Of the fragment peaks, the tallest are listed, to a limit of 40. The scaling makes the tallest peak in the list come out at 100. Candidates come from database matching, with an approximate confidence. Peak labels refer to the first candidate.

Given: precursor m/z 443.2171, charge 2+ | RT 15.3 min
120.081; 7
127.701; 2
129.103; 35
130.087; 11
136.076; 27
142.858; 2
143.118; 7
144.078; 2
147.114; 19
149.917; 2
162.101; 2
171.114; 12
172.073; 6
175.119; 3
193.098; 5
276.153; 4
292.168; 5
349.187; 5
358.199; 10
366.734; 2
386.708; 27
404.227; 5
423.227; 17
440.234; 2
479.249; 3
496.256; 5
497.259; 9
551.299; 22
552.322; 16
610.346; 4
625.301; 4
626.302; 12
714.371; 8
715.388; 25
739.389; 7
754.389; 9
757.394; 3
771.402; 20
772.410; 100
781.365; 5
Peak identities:
y1 175.119
y3 404.227
y4 551.299
y4++ 276.153
y5 714.371
b2 172.073
a2 144.078
imm(F) 120.081
imm(Y) 136.076
Top hit: NGYFTQR
Match confidence: 0.90
Modifications: none; Chemical formula: C39H56N12O12; Calculated mass: 884.4141 Da; Share of listed intensity explained: 18%; Bonds covered: 4 of 6; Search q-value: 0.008

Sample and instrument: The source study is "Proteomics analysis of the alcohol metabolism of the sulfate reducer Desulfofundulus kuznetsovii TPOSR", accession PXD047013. Organism(s): Desulfofundulus sp. TPOSR. Conditions of this sample: strain: TPOSR (DSM 110707); genome: GCF_011393055.1; material: cells; treatment: lactate (20 mM) as electron donor; time: mid-exponential phase. Cleavage enzyme: trypsin. Peptides were fragmented with HCD and the spectra were recorded on Orbitrap Exploris 480.